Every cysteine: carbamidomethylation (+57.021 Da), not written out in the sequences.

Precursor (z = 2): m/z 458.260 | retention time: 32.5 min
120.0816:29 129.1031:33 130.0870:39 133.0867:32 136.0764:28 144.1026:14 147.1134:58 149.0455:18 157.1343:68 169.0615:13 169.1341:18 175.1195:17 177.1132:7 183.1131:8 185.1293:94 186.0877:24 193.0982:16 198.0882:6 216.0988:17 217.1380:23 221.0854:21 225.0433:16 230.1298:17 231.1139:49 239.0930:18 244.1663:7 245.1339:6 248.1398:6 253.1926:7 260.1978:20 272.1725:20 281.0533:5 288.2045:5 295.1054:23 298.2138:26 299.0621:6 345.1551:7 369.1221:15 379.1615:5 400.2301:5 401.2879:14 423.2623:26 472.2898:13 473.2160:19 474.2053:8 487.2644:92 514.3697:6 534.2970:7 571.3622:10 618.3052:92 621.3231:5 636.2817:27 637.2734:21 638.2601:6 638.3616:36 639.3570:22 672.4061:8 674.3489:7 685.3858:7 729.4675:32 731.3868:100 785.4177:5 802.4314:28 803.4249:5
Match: LALMSQPR (confidence 0.99)
Peak labels:
120.0816 29 unknown
129.1031 33 unknown
130.0870 39 unknown
133.0867 32 unknown
136.0764 28 unknown
144.1026 14 unknown
147.1134 58 unknown
149.0455 18 unknown
157.1343 68 a2
169.0615 13 unknown
169.1341 18 unknown
175.1195 17 y1
177.1132 7 unknown
183.1131 8 unknown
185.1293 94 b2
186.0877 24 unknown
193.0982 16 unknown
198.0882 6 unknown
216.0988 17 unknown
217.1380 23 unknown
221.0854 21 unknown
225.0433 16 unknown
230.1298 17 unknown
231.1139 49 unknown
239.0930 18 unknown
244.1663 7 unknown
245.1339 6 unknown
248.1398 6 unknown
253.1926 7 unknown
260.1978 20 unknown
272.1725 20 y2
281.0533 5 unknown
288.2045 5 unknown
295.1054 23 unknown
298.2138 26 b3
299.0621 6 unknown
345.1551 7 unknown
369.1221 15 unknown
379.1615 5 unknown
400.2301 5 y3
401.2879 14 unknown
423.2623 26 unknown
472.2898 13 unknown
473.2160 19 unknown
474.2053 8 unknown
487.2644 92 y4
514.3697 6 unknown
534.2970 7 unknown
571.3622 10 unknown
618.3052 92 y5
621.3231 5 unknown
636.2817 27 unknown
637.2734 21 unknown
638.2601 6 unknown
638.3616 36 unknown
639.3570 22 unknown
672.4061 8 unknown
674.3489 7 unknown
685.3858 7 unknown
729.4675 32 unknown
731.3868 100 y6
785.4177 5 unknown
802.4314 28 y7
803.4249 5 unknown

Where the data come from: The sample was obtained from Homo sapiens. Peptide fragmentation: HCD.